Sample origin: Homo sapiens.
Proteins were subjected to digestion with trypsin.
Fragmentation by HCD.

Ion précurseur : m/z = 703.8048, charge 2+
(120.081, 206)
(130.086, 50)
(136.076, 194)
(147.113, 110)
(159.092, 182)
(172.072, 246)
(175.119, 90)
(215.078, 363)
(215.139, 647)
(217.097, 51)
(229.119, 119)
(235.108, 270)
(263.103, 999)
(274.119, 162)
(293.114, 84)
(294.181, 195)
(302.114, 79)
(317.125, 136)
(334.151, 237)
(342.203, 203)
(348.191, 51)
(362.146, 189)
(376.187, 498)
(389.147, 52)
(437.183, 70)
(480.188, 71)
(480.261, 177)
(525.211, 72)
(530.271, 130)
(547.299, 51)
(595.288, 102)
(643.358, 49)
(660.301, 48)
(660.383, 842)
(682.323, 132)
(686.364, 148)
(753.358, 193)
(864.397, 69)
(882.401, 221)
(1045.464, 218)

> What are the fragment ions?
y1+ 147.113 | y2+ 294.181 | y3+ 480.261 | y4+ 595.288 | y5+ 682.323 | y6+ 753.358 | y7+ 882.401 | y8+ 1045.464 | b2+ 215.078 | b3+ 362.146 | b4+ 525.211 | y1-NH3+ 130.086 | y7-H2O+ 864.397 | a3+ 334.151 | SDW internal 389.147 | imm F 120.081 | imm Y 136.076 | imm W 159.092

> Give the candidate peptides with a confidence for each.
- (+43.01)-GNFYEASDWFK, probability 0.99

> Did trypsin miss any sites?
No site was missed.